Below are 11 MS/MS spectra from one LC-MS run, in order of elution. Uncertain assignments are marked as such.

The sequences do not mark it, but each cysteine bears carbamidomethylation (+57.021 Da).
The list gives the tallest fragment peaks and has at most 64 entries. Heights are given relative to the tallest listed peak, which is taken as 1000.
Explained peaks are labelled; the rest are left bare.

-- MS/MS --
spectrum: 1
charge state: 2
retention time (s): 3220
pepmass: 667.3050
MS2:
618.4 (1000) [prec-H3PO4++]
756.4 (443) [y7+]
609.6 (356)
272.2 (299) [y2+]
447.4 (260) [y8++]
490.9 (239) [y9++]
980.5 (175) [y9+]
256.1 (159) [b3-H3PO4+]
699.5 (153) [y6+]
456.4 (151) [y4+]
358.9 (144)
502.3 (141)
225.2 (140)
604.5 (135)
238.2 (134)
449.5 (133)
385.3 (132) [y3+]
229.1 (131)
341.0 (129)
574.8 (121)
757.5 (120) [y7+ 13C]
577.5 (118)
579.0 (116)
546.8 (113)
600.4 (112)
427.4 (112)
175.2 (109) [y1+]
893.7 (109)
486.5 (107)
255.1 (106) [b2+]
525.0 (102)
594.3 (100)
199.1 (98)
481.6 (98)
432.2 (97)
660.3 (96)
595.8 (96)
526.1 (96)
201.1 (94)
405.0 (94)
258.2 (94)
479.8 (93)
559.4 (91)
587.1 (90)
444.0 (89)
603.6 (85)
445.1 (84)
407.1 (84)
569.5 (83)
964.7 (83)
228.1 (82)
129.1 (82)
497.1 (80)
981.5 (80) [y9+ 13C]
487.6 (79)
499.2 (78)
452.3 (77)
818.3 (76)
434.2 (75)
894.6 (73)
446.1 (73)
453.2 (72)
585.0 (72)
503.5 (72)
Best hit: SS[+79.9663]VSHGNEAIPR
Reliability: 0.60
Next best: S[+79.9663]SVSHGNEAIPR (confidence 0.35)
The doubt is over which residue is modified.
Source protein: Vacuolar amino acid transporter 4 (AVT4, P50944)
Protein positions: 100-111
Species: Saccharomyces cerevisiae

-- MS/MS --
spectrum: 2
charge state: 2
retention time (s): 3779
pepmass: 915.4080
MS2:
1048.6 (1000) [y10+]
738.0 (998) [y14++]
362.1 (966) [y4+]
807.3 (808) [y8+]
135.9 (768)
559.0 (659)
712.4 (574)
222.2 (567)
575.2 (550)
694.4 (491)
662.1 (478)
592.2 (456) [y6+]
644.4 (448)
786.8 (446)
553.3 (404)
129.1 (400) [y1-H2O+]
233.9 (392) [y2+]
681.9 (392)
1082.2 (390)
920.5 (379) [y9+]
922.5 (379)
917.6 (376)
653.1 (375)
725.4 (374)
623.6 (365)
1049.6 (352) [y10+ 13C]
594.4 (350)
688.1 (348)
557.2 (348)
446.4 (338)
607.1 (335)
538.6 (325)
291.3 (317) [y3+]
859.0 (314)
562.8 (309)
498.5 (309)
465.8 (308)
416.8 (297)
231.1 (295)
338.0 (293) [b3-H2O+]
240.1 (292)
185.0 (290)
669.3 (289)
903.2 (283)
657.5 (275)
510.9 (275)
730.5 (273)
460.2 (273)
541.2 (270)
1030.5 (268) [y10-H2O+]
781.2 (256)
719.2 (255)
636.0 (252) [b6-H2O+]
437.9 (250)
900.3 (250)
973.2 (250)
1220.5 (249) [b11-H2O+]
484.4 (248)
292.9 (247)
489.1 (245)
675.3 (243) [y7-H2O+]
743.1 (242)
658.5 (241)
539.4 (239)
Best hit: SST[+79.9663]PSNQQLNTTEAGSK
Reliability: 0.40
Next best: SSTPS[+79.9663]NQQLNTTEAGSK (confidence 0.25); S[+79.9663]STPSNQQLNTTEAGSK (confidence 0.25); SS[+79.9663]TPSNQQLNTTEAGSK (confidence 0.10)
The doubt is over which residue is modified.
Source protein: Membrane-anchored lipid-binding protein LAM4 (LAM4, P38800)
Protein positions: 248-264
Species: Saccharomyces cerevisiae

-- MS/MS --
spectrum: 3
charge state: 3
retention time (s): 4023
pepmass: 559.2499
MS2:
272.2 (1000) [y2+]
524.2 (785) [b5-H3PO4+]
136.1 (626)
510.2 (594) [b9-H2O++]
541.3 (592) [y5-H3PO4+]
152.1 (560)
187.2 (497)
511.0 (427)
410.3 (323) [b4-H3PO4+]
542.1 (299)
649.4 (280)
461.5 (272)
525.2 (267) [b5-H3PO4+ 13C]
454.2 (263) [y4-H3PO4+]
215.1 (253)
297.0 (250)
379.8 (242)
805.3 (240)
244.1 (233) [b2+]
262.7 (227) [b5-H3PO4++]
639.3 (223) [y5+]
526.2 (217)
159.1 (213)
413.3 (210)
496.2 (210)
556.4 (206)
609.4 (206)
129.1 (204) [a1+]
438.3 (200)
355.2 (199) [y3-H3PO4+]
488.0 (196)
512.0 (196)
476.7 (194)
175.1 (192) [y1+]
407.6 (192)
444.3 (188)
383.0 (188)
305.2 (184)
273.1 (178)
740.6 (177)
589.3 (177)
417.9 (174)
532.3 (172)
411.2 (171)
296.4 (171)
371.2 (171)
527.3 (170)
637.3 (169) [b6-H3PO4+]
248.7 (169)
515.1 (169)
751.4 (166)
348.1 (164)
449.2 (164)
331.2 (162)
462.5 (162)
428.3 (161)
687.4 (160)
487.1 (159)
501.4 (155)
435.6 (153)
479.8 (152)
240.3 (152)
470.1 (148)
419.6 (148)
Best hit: RSPS[+79.9663]NLNSTSVT[+79.9663]PR
Reliability: 0.40
Next best: RSPSNLNS[+79.9663]TSVT[+79.9663]PR (confidence 0.35); RS[+79.9663]PSNLNSTSVT[+79.9663]PR (confidence 0.15)
The doubt is over which residue is modified.
Source protein: Tricalbin-3 (TCB3, Q03640)
Protein positions: 1339-1352
Species: Saccharomyces cerevisiae

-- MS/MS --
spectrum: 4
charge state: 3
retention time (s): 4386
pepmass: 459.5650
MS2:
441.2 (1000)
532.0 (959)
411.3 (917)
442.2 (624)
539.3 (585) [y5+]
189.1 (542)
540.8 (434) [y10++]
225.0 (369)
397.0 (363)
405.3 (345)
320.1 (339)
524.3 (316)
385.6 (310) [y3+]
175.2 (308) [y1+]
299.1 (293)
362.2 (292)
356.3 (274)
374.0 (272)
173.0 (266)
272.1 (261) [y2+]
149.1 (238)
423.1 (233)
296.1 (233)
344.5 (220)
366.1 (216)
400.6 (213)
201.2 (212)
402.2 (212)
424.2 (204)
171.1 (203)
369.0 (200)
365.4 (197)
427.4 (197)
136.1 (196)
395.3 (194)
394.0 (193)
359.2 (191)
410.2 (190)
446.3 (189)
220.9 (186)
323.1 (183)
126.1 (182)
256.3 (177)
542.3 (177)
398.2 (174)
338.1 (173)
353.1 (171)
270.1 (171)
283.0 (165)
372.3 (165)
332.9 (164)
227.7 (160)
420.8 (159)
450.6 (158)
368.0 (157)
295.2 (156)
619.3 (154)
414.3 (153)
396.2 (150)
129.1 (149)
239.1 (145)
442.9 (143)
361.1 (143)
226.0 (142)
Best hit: S[+79.9663]ENGRLTPGLPR
Reliability: 0.90
Next best: SENGRLT[+79.9663]PGLPR (confidence 0.10)
The doubt is over which residue is modified.
Calculated monoisotopic mass: 1375.6609 Da
Mass error: +8.9 ppm
Source protein: Serine/threonine-protein kinase DBF20 (DBF20, P32328)
Protein positions: 42-53
Species: Saccharomyces cerevisiae

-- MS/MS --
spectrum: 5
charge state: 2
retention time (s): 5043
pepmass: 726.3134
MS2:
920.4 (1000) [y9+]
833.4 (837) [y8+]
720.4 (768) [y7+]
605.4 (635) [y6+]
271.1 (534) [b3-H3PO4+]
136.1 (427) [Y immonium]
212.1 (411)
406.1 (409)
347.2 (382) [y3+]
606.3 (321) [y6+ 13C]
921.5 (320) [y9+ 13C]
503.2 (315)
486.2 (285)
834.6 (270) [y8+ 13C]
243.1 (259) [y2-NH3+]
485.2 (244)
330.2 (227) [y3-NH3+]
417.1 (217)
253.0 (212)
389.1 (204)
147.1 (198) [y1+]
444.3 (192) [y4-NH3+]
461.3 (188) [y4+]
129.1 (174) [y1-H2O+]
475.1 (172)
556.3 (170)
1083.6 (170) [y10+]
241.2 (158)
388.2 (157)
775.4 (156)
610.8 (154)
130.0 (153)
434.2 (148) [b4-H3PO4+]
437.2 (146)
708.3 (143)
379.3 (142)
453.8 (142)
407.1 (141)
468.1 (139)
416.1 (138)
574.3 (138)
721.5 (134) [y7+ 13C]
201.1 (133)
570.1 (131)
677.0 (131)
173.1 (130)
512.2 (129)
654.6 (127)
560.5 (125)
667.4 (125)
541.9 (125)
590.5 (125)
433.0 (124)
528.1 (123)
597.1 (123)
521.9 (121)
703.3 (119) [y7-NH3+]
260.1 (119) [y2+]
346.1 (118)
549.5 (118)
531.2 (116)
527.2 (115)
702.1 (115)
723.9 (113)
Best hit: SS[+79.9663]NYSLDGSNSLK
Reliability: 0.60
Next best: S[+79.9663]SNYSLDGSNSLK (confidence 0.40)
The doubt is over which residue is modified.
Source protein: Protein phosphatase type 2A regulatory subunit RTS3 (RTS3, P53289)
Protein positions: 237-249
Species: Saccharomyces cerevisiae

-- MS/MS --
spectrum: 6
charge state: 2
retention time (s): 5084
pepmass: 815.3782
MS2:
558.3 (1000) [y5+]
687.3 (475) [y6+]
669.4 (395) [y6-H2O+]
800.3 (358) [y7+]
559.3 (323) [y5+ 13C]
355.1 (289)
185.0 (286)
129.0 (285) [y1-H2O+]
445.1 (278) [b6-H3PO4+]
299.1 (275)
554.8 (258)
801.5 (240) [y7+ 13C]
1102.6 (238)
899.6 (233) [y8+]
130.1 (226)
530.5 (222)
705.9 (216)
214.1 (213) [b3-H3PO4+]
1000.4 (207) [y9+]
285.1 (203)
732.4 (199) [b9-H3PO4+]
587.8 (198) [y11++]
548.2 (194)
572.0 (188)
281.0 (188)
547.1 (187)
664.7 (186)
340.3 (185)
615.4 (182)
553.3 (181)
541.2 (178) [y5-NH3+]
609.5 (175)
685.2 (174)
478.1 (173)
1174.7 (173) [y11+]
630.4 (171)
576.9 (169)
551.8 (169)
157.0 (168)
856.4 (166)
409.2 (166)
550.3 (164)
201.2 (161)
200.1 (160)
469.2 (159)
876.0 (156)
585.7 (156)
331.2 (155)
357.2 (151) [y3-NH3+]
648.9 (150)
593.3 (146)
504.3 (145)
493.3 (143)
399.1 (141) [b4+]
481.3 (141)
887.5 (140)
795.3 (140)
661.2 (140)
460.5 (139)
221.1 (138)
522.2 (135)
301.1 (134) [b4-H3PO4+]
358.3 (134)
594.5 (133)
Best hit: SGS[+79.9663]SGSSTVIEPSNIK
Reliability: 0.60
Next best: SGSS[+79.9663]GSSTVIEPSNIK (confidence 0.20); S[+79.9663]GSSGSSTVIEPSNIK (confidence 0.10)
The doubt is over which residue is modified.
Source protein: GTP-binding protein YPT11 (YPT11, P48559)
Protein positions: 77-92
Species: Saccharomyces cerevisiae

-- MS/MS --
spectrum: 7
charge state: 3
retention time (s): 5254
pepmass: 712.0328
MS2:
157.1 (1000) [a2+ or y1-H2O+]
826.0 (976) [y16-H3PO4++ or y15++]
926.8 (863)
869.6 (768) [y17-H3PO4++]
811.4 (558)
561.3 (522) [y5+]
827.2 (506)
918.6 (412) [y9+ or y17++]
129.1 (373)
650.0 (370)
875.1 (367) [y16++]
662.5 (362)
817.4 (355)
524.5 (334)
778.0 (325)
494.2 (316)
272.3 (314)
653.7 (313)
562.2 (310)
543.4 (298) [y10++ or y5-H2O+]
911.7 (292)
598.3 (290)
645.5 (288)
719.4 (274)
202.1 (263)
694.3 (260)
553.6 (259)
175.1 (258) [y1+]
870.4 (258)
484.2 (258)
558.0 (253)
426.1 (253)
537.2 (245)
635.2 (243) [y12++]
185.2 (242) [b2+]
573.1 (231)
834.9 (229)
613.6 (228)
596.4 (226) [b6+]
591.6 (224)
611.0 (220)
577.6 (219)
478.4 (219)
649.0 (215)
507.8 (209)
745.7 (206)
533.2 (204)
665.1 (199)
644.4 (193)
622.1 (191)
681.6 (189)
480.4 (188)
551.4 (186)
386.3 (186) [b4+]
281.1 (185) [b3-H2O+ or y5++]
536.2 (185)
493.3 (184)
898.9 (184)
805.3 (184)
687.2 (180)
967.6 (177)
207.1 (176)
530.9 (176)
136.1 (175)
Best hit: AINSPIIRPSS[+79.9663]SNGVPTTSR
Reliability: 0.30
Next best: AINSPIIRPSSS[+79.9663]NGVPTTSR (confidence 0.30); AINSPIIRPS[+79.9663]SSNGVPTTSR (confidence 0.25)
The doubt is over which residue is modified.
Source protein: Protein SPA2 (SPA2, P23201)
Protein positions: 596-615
Species: Saccharomyces cerevisiae

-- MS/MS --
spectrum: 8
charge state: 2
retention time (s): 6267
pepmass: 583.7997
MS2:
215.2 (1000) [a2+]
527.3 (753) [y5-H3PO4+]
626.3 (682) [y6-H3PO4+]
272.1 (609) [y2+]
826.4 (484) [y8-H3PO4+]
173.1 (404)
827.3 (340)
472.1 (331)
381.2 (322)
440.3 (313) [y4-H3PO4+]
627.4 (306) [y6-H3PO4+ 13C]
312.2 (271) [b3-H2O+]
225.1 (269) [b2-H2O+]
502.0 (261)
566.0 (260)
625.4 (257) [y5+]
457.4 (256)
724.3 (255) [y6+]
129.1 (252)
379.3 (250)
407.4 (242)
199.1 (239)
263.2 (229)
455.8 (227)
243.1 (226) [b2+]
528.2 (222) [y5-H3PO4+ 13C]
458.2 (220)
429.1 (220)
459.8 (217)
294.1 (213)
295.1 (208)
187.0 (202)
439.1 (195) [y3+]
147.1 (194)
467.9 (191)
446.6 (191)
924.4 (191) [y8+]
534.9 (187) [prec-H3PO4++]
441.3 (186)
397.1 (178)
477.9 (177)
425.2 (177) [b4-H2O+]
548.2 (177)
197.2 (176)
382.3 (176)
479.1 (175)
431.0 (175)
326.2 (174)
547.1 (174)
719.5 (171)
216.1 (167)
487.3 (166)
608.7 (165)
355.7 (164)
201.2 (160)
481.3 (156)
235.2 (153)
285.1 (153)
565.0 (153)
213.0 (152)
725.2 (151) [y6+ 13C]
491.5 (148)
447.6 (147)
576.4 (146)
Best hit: EISIVSVS[+79.9663]PR
Reliability: 0.95
Next best: -
Calculated monoisotopic mass: 1165.5744 Da
Mass error: +8.9 ppm
Source protein: Polyphosphatidylinositol phosphatase INP52 (INP52, P50942)
Protein positions: 1009-1018
Species: Saccharomyces cerevisiae

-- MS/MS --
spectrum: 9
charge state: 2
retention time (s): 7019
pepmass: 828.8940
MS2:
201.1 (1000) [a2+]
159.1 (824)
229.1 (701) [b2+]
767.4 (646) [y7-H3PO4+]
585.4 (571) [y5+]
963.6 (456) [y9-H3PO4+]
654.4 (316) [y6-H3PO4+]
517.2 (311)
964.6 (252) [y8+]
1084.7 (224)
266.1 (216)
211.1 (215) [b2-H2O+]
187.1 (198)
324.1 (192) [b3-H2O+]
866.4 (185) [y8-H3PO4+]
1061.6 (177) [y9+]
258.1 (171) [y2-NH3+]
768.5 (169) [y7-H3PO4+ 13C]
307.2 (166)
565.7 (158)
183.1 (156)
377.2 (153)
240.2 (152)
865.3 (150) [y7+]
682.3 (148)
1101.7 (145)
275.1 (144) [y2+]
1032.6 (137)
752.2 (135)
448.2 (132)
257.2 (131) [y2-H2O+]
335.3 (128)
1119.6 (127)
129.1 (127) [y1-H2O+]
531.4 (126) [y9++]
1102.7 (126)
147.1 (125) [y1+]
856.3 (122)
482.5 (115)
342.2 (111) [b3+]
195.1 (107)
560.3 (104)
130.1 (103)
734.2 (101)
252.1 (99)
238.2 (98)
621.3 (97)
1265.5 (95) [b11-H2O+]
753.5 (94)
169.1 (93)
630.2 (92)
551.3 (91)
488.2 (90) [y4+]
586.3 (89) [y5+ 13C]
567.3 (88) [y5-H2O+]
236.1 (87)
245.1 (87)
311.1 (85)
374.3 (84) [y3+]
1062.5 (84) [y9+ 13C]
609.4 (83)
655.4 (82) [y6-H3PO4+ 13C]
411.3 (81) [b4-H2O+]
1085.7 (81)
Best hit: EVLSS[+79.9663]PVLS[+79.9663]PNVQK
Reliability: 0.85
Next best: EVLS[+79.9663]SPVLS[+79.9663]PNVQK (confidence 0.15)
The doubt is over which residue is modified.
Calculated monoisotopic mass: 1655.7573 Da
Mass error: +9.8 ppm
Source protein: Arrestin-related trafficking adapter 6 (ALY1, P36117)
Protein positions: 565-578
Species: Saccharomyces cerevisiae

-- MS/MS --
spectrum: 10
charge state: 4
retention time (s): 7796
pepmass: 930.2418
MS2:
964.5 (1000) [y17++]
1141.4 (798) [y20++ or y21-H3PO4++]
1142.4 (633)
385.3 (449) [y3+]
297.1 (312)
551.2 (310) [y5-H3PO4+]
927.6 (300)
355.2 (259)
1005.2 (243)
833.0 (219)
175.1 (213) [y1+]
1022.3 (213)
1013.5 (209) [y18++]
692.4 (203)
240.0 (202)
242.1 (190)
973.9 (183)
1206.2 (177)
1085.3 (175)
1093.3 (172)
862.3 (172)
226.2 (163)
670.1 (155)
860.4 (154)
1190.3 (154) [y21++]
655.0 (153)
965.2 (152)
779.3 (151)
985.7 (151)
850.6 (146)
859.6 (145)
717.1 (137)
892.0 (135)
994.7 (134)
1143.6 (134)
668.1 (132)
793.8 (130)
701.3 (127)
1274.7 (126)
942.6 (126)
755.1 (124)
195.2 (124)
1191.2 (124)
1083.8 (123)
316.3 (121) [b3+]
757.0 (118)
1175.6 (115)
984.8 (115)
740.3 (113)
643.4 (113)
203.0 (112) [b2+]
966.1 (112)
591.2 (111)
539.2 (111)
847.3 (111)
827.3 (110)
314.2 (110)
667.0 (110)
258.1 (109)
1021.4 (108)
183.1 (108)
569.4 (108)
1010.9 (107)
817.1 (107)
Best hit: MALQTQPAQLQEPQEPLSTLRPVSNPTIPS[+79.9663]PLR
Reliability: 0.40
Next best: MALQTQPAQLQEPQEPLSTLRPVSNPT[+79.9663]IPSPLR (confidence 0.20); MALQTQPAQLQEPQEPLS[+79.9663]TLRPVSNPTIPSPLR (confidence 0.10); MALQTQPAQLQEPQEPLSTLRPVS[+79.9663]NPTIPSPLR (confidence 0.10)
The doubt is over which residue is modified.

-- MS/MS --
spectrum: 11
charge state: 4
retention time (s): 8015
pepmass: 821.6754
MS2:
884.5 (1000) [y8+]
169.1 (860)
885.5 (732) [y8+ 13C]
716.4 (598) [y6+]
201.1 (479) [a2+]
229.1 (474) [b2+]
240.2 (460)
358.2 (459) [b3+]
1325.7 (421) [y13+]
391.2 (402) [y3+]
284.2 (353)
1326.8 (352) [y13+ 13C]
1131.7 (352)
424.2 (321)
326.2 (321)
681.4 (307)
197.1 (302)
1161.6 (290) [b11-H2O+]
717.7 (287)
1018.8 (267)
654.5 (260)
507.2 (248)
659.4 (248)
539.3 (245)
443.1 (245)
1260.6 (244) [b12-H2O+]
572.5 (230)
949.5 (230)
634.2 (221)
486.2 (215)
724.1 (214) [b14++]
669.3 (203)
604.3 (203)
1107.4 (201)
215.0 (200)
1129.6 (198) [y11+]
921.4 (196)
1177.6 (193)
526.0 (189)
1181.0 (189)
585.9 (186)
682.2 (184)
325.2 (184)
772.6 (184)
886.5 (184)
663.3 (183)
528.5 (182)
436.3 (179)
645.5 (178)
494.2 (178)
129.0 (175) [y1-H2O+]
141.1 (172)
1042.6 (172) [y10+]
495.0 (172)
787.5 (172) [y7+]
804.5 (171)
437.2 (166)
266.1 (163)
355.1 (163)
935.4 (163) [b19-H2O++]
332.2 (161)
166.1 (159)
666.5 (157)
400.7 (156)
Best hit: DLEPVKT[+79.9663]GGTTVPAAPVSSAPVSSAPAPLDPFK
Reliability: 0.45
Next best: DLEPVKTGGT[+79.9663]TVPAAPVSSAPVSSAPAPLDPFK (confidence 0.30); DLEPVKTGGTT[+79.9663]VPAAPVSSAPVSSAPAPLDPFK (confidence 0.15)
The doubt is over which residue is modified.
Source protein: Actin cytoskeleton-regulatory complex protein SLA1 (SLA1, P32790)
Protein positions: 825-857
Species: Saccharomyces cerevisiae

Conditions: This one is from Saccharomyces cerevisiae. Proteins reduced/alkylated (TCEP, iodoacetamide), digested with LysC then trypsin, C18 desalted, phosphopeptides enriched with Ti(IV)-IMAC (flow-through kept for total protein); label-free LC-MS/MS on Orbitrap Fusion Lumos. The protease here was trypsin. Mass spectrometer: Orbitrap Fusion Lumos. Fragment masses are of low resolution, good to about 0.5 m/z.